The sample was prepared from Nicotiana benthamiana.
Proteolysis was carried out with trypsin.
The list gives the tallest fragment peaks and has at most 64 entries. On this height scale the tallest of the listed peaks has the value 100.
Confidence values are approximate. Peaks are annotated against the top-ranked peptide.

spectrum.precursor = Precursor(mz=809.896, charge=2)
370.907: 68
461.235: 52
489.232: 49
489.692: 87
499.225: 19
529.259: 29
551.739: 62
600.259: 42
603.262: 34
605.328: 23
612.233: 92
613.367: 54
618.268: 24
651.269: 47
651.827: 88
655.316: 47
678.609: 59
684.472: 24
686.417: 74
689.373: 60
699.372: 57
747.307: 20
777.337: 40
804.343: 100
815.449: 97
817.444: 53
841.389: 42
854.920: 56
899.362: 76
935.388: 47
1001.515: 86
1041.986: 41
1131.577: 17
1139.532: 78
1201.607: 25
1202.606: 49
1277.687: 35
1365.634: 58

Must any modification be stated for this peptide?
Negative.

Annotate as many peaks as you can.
y5+ = 613.367, y7+ +MA = 815.449, y8+ +W = 1001.515, y10+ +AE = 1201.607, y11++ +T = 651.827, b6+ = 489.232, b7+ +E = 618.268, b8+ +W = 804.343, b9+ +M = 935.388, b7-H2O+ = 600.259, a6+ = 461.235

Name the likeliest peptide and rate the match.
- STAGTAEWMAPEVLR [0.99]